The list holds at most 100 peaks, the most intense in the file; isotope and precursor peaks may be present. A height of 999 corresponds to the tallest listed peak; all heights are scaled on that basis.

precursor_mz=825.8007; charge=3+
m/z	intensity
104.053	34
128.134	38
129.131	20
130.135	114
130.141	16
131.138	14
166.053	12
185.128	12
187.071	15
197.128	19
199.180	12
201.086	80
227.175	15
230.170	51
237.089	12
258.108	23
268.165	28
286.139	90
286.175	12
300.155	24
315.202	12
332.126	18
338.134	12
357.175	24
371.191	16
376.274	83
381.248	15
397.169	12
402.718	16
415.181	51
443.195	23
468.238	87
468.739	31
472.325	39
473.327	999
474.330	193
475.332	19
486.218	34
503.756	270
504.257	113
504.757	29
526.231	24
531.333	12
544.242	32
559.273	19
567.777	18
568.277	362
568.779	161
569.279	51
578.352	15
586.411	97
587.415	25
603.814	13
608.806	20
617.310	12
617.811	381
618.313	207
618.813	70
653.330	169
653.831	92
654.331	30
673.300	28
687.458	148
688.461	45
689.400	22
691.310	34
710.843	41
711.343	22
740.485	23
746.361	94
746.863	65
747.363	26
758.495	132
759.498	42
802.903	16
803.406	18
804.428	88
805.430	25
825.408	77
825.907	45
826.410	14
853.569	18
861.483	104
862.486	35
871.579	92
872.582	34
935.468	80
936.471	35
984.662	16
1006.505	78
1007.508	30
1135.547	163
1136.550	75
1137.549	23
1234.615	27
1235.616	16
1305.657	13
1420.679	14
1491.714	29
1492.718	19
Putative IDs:
1. [+229.1629]-LSTSADMAEVADAIIATLPK[+229.1629] | confident, 99%
Modified residues: a TMT 6/10/11-plex tag on the N-terminus and a TMT 6/10/11-plex tag on K20
Chemical formula: C103[13C]8H189N23[15N]2O35S
Precursor error: +3.8 ppm
Cleavages seen: 16 of 19
Organism: Oceanidesulfovibrio marinus
Observed mass: 2474.380 Da
Peak annotations:
y1+: 376.274
y2+: 473.327
y3+: 586.411
y4+: 687.458
y5+: 758.495
y6+: 871.579
y7+: 984.662
b3+: 531.333
b5+: 689.400
b6+: 804.428
b7+: 935.468
b8+: 1006.505
b9+: 1135.547
b10+: 1234.615
b11+: 1305.657
b12+: 1420.679
b13+: 1491.714
y5-H2O+: 740.485
y6-H2O+: 853.569
int AI: 185.128
int AD: 187.071
int II-CO: 199.180
int AE: 201.086
int II: 227.175
int ADA: 258.108
int IAT-H2O: 268.165
int VAD: 286.139
int IAT: 286.175
int AEV: 300.155
int MAE: 332.126
int VADA: 357.175
int AEVA: 371.191
int EVAD: 415.181
imm M: 104.053
cleaved tag: 230.170
reporter ion: 128.134
reporter ion: 129.131
reporter ion: 130.135
reporter ion: 130.141
reporter ion: 131.138
y2+ isotope: 474.330
y2+ 2nd isotope: 475.332
y3+ isotope: 587.415
y4+ isotope: 688.461
y5+ isotope: 759.498
b6+ isotope: 805.430
y6+ isotope: 872.582
b7+ isotope: 936.471
b8+ isotope: 1007.508
b9+ isotope: 1136.550
b9+ 2nd isotope: 1137.549
b10+ isotope: 1235.616
b13+ isotope: 1492.718

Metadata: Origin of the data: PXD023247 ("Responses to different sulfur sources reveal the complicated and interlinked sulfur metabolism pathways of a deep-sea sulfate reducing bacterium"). Taxonomy: Oceanidesulfovibrio marinus. The sample: run type: fraction series; strain: CS1; material: cells. The enzyme used for digestion was trypsin. The instrument was Q Exactive Plus, and the fragmentation method was HCD.